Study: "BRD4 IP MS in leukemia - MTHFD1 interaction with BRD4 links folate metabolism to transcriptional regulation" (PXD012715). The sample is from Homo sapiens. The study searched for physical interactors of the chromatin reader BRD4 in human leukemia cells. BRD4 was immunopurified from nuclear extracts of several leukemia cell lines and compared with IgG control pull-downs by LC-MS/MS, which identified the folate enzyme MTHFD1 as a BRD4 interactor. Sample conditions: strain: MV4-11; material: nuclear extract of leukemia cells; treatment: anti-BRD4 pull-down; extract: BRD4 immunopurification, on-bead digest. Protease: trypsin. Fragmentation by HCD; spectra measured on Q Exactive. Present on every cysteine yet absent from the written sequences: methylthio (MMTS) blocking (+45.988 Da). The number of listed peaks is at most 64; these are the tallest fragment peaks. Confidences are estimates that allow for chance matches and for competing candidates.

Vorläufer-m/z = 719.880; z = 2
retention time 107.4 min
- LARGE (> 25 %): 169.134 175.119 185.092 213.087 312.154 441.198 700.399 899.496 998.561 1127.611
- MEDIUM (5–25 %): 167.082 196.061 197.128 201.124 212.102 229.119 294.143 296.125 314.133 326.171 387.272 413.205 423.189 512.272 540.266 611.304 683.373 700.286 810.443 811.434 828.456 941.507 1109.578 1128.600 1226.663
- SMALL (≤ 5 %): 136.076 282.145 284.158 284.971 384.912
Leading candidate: DPVEVAQPSEVLR
Probability: 0.99
Alternative assignments: nothing close
Modifications: none | Formula: C62H103N17O22 | Monoisotopic mass: 1437.7464 Da | Intensity explained: 90% | Backbone bonds with an ion: 8 of 12 | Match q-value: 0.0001 | Measured neutral mass: 1437.745 Da | Order taken from the database: D1-P2, P8-E10, V11-L12
Labelled peaks:
169.134 → int. PV-CO
175.119 → y1+
185.092 → a2+
197.128 → int. PV
201.124 → int. VE-CO
213.087 → b2+
229.119 → int. VE
284.158 → a3+
294.143 → b3-H2O+
296.125 → int. PSE-H2O
312.154 → b3+
314.133 → int. PSE
326.171 → int. PVE
387.272 → y3+
413.205 → a4+
423.189 → b4-H2O+
441.198 → b4+
512.272 → a5+
540.266 → b5+
611.304 → b6+
683.373 → y6-NH3+
700.399 → y6+
810.443 → y7-H2O+
811.434 → y7-NH3+
828.456 → y7+
899.496 → y8+
998.561 → y9+
1127.611 → y10+
1226.663 → y11+